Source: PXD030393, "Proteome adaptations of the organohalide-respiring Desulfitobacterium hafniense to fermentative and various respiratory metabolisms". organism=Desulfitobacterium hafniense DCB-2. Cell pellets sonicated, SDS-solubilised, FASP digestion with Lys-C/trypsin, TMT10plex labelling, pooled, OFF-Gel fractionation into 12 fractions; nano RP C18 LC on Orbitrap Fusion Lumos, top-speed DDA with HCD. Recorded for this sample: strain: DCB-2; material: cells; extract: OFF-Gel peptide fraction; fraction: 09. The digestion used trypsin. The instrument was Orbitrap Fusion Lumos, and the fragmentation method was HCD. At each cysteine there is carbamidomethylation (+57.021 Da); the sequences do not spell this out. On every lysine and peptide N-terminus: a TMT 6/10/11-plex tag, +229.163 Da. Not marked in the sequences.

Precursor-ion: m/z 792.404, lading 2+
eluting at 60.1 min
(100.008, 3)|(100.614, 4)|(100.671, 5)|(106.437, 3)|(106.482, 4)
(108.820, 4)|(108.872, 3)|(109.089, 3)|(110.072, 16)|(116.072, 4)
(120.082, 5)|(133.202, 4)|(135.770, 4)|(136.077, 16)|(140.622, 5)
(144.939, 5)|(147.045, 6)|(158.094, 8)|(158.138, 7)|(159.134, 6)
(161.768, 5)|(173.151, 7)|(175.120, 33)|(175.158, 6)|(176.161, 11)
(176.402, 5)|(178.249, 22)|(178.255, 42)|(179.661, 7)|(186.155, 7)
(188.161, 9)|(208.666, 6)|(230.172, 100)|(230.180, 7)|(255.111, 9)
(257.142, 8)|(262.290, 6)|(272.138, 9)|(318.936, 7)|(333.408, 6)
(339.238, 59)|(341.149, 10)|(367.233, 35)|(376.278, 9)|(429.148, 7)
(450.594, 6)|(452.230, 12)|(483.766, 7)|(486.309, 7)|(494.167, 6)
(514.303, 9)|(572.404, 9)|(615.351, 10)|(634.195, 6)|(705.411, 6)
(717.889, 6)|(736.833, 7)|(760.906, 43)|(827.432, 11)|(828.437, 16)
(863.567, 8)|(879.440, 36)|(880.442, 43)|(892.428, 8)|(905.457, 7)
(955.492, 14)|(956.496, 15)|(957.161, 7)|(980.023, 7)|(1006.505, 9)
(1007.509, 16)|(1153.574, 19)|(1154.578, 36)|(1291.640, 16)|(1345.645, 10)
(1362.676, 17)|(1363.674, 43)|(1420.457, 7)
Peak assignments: imm H 110.072, imm F 120.082, imm Y 136.077, y1-NH3 158.094, y1 175.120, tag ion 230.172, y2-NH3 272.138, a1 339.238, b1 367.233, y3 452.230, a2 486.309, b2 514.303, b3 615.351, b5-CH4SO 827.432, y7-CH4SO 905.457, b6-CH4SO 955.492, b6-CH4SO M+1 956.496, y8-CH4SO 1006.505, y9-CH4SO 1153.574
Top candidate: HFTM(ox)EQIYNR (confidence 0.95)
Modifications: oxidation on M4
Calculated mass: 1582.7765 Da
Intensity explained: 38%
Protein: HAD superfamily hydrolase-like protein (Dhaf_4177, B8FTU3)
Organism: Desulfitobacterium hafniense
Order taken from the database: M4-I7, Y8-N9